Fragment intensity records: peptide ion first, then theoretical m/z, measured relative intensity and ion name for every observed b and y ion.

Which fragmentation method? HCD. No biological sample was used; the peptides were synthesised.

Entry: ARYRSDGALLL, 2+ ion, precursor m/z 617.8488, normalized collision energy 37
132.102: 15 <y1>
228.146: 5 <b2>
245.186: 27 <y2>
317.675: 4 <b5++>
375.188: 100 <b6++>
403.699: 14 <b7++>
439.217: 33 <b8++>
495.759: 51 <b9++>
547.310: 2 <b4>
552.301: 23 <b10++>
749.369: 3 <b6>
877.427: 8 <b8>
990.512: 7 <b9>
1007.552: 9 <y9>

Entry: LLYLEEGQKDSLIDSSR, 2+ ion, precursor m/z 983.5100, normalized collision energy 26
227.175: 36 <b2>
349.183: 73 <y3>
390.239: 55 <b3>
464.210: 36 <y4>
503.323: 9 <b4>
577.294: 18 <y5>
632.365: 9 <b5>
667.831: 18 <y12++>
732.352: 18 <y13++>
761.408: 9 <b6>
777.410: 45 <y7>
788.894: 45 <y14++>
870.426: 100 <y15++>
892.437: 45 <y8>
926.968: 18 <y16++>
946.488: 9 <b8>
1020.532: 36 <y9>
1148.591: 18 <y10>
1189.610: 18 <b10>
1205.612: 64 <y11>
1334.655: 45 <y12>
1463.697: 36 <y13>
1576.781: 9 <y14>
1617.837: 27 <b14>

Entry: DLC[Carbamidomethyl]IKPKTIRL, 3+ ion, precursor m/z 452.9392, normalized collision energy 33
132.102: 3 <y1>
229.118: 10 <b2>
288.203: 3 <y2>
364.245: 19 <y6++>
389.149: 7 <b3>
401.287: 7 <y3>
428.292: 31 <y7++>
484.834: 14 <y8++>
502.335: 19 <y4>
564.850: 100 <y9++>
621.392: 3 <y10++>
630.430: 7 <y5>
727.482: 78 <y6>
855.577: 14 <y7>

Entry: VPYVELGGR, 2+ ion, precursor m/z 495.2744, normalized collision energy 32
175.119: 3 <y1>
197.128: 16 <b2>
289.162: 10 <y3>
360.192: 14 <b3>
397.214: 1 <y7++>
402.246: 18 <y4>
445.740: 100 <y8++>
459.260: 2 <b4>
531.289: 40 <y5>
630.357: 59 <y6>
793.420: 52 <y7>
890.473: 16 <y8>

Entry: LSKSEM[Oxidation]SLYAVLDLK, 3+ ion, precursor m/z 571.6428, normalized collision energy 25
147.113: 4 <y1>
201.123: 7 <b2>
260.197: 13 <y2>
294.192: 2 <y5++>
329.710: 2 <y6++>
346.668: 4 <b6++>
375.224: 7 <y3>
390.184: 10 <b7++>
411.242: 15 <y7++>
446.726: 12 <b8++>
488.308: 17 <y4>
528.258: 5 <b9++>
545.293: 2 <b5>
563.776: 5 <b10++>
587.376: 30 <y5>
613.310: 1 <b11++>
658.413: 62 <y6>
692.328: 9 <b6>
727.366: 1 <b13++>
756.903: 7 <y13++>
779.360: 29 <b7>
800.419: 23 <y14++>
821.477: 100 <y7>
892.444: 21 <b8>
934.561: 3 <y8>
1021.593: 3 <y9>
1055.508: 4 <b9>
1126.545: 4 <b10>
1225.613: 1 <b11>

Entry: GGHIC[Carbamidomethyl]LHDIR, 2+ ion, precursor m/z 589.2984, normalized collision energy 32
175.119: 17 <y1>
252.109: 65 <b3>
288.203: 100 <y2>
365.193: 16 <b4>
403.230: 8 <y3>
445.701: 2 <b8++>
463.747: 4 <y7++>
525.224: 15 <b5>
532.277: 16 <y8++>
540.289: 12 <y4>
560.788: 2 <y9++>
638.308: 9 <b6>
653.373: 14 <y5>
775.367: 5 <b7>
813.404: 67 <y6>
890.394: 30 <b8>
926.488: 37 <y7>
1003.478: 3 <b9>

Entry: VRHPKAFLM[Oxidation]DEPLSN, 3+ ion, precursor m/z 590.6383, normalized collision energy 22
133.061: 51 <y1>
220.093: 58 <y2>
256.177: 2 <b2>
393.236: 4 <b3>
430.230: 7 <y4>
548.808: 3 <b9++>
606.321: 5 <b10++>
670.843: 42 <b11++>
719.369: 10 <b12++>
775.911: 100 <b13++>
819.427: 60 <b14++>

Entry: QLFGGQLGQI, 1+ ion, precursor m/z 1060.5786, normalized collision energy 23
260.160: 5 <y2>
430.266: 19 <y4>
503.261: 31 <b5>
558.325: 17 <y5>
615.346: 19 <y6>
631.320: 53 <b6>
672.367: 47 <y7>
744.404: 100 <b7>
801.425: 49 <b8>
819.436: 89 <y8>
929.484: 100 <b9>

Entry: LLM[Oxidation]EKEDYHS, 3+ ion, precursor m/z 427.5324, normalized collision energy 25
227.175: 9 <b2>
243.109: 6 <y2>
406.172: 10 <y3>
454.193: 2 <y7++>
521.199: 4 <y4>
527.711: 73 <y8++>
584.253: 100 <y9++>
650.242: 6 <y5>
778.337: 4 <y6>
907.379: 6 <y7>

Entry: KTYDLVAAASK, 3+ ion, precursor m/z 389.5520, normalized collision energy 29
147.113: 39 <y1>
188.613: 2 <y4++>
224.132: 3 <y5++>
230.150: 3 <b2>
234.145: 38 <y2>
305.182: 35 <y3>
376.219: 36 <y4>
393.213: 4 <b3>
447.256: 100 <y5>
508.240: 37 <b4>
546.325: 13 <y6>
621.324: 72 <b5>
720.393: 9 <b6>

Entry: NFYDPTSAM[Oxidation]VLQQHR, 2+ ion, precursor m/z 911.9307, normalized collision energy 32
175.119: 28 <y1>
262.119: 100 <b2>
312.178: 30 <y2>
425.182: 44 <b3>
440.236: 32 <y3>
540.209: 14 <b4>
543.280: 10 <y9++>
568.295: 36 <y4>
593.803: 8 <y10++>
642.330: 98 <y11++>
681.379: 56 <y5>
780.448: 30 <y6>
854.909: 8 <y14++>
927.483: 24 <y7>
998.520: 20 <y8>
1085.552: 24 <y9>
1186.600: 12 <y10>
1283.652: 96 <y11>
1398.679: 24 <y12>
1561.743: 6 <y13>

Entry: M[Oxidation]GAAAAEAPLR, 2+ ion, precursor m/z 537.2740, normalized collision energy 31
175.119: 7 <y1>
205.064: 61 <b2>
276.101: 61 <b3>
347.138: 23 <b4>
385.256: 17 <y3>
418.175: 12 <b5>
456.293: 34 <y4>
489.213: 4 <b6>
585.336: 34 <y5>
618.255: 2 <b7>
656.373: 75 <y6>
689.292: 1 <b8>
727.410: 78 <y7>
798.447: 100 <y8>
869.484: 20 <y9>
926.505: 15 <y10>